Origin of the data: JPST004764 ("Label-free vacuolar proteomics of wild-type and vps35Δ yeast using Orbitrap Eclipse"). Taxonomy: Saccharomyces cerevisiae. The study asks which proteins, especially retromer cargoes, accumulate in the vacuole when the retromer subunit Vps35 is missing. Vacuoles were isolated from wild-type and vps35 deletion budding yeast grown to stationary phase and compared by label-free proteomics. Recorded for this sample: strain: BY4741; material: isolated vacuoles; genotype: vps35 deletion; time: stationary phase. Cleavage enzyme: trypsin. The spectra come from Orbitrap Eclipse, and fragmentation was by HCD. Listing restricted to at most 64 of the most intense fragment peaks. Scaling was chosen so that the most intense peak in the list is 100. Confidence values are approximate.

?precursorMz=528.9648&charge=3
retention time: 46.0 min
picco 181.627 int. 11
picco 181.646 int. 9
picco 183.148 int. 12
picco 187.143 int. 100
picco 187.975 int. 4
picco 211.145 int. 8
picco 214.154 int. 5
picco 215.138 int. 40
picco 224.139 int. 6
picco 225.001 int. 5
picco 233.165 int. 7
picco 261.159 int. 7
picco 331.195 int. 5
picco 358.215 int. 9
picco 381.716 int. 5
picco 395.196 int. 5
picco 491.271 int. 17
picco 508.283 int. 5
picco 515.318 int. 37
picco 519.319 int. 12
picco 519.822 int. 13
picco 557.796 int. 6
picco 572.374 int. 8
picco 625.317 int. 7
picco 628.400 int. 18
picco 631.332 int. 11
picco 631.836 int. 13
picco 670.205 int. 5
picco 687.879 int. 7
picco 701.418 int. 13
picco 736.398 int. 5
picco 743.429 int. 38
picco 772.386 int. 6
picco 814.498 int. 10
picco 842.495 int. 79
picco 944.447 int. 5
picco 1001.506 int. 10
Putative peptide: IPLFIEGGHIITM[+15.9949]K, 0.90
Monoisotopic mass: 1583.8745 Da; Error: -1.2 ppm; Bond coverage: 7 of 13; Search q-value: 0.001; Protein's organism: Saccharomyces cerevisiae
Assignments:
  183.148 a2+
  211.145 b2+
  331.195 y3-CH4SO+
  395.196 y3+
  491.271 y13+++
  508.283 y4+
  557.796 y10++
  631.332 y11++
  631.836 y11++ iso1
  687.879 y12++
  736.398 y13++
  1001.506 y9+